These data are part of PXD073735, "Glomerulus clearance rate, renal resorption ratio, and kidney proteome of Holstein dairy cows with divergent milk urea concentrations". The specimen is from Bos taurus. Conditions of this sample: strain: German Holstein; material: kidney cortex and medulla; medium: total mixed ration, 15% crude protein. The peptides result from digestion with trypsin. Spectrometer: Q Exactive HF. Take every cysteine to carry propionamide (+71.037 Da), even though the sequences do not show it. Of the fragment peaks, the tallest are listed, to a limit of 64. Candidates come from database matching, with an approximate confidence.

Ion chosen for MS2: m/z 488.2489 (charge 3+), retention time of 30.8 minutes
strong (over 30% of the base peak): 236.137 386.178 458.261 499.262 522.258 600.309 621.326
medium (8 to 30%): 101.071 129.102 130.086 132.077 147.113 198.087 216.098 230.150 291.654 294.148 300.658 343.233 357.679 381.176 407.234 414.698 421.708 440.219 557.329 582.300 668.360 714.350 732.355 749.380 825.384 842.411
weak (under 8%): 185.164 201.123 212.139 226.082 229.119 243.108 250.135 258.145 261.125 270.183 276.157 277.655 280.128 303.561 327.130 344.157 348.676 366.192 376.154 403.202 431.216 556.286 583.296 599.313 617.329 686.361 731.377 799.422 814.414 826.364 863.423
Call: RNDITNQVDLM(ox)K
How sure: confident
PTMs: oxidation on M11
Formula: C59H103N19O22S
Matched intensity: 80%
Bond coverage: 9 of 11
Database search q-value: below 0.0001
Source protein: 2-Hydroxyacid oxidase 2 (HAO2, Q3ZBW2)
Position in protein: 166-177
Species: Bos taurus
Measured neutral mass: 1461.725 Da
Residues whose order the peaks leave open: R1-D3
Marked peaks: {"386.178": "b3", "499.262": "b4", "522.258": "y4", "621.326": "y5", "600.309": "b5", "458.261": "y4-CH4SO", "294.148": "y2", "582.300": "b5-H2O", "557.329": "y5-CH4SO", "714.350": "b6", "407.234": "y3", "129.102": "y1-H2O", "291.654": "b5-H2O++", "842.411": "b7", "300.658": "b5++", "147.113": "y1", "101.071": "imm(Q)", "216.098": "internal TN", "825.384": "b7-NH3", "230.150": "y2-CH4SO", "343.233": "y3-CH4SO", "421.708": "b7++", "198.087": "internal TN-H2O", "732.355": "y6-NH3", "357.679": "b6++", "130.086": "y1-NH3", "749.380": "y6", "243.108": "internal NQ", "814.414": "a7", "201.123": "internal DI-CO", "348.676": "b6-H2O++", "366.192": "y6-H2O++", "731.377": "y6-H2O", "863.423": "y7", "229.119": "internal DI", "376.154": "internal DLM(ox)", "250.135": "b4++", "261.125": "internal LM(ox)", "344.157": "internal TNQ", "686.361": "a6"}